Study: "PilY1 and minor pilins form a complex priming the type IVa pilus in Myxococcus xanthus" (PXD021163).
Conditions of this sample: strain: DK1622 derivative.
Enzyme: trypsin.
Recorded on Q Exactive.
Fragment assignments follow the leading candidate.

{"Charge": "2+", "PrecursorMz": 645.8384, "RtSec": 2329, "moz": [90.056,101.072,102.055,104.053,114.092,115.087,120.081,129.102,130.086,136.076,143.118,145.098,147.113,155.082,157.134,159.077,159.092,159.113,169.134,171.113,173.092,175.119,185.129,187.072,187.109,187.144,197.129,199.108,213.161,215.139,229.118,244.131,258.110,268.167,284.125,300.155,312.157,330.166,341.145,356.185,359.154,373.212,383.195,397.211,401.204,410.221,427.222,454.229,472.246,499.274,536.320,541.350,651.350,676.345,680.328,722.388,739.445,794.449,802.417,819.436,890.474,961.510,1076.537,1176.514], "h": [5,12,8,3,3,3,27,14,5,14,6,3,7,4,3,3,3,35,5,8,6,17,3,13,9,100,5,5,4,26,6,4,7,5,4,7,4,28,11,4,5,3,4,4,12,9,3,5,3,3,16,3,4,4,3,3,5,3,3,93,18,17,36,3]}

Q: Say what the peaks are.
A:
175.119  y1 +R
536.320  y4 +LTF
651.350  y5 +D
722.388  y6 +A
819.436  y7 +P
410.221  y7++
890.474  y8 +A
961.510  y9 +A
1076.537  y10 +D
215.139  b2 +TL
330.166  b3 +D
401.204  b4 +A
472.246  b5 +A
802.417  y7-NH3
197.129  b2-H2O
312.157  b3-H2O
383.195  b4-H2O
454.229  b5-H2O
187.144  a2
159.077  int DA-CO
187.072  int DA
229.118  int LD
258.110  int DAA
284.125  int PAD
300.155  int LDA
397.211  int PADL
120.081  immonium F

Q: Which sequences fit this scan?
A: TLDAAPADLTFR, 99%

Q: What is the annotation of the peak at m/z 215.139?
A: The signal at m/z 215.139 corresponds to b2, namely the first 2 residues (TL), charge 1+.

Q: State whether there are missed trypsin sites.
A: It has none.

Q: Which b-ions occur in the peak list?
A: b2, b3, b4 and b5.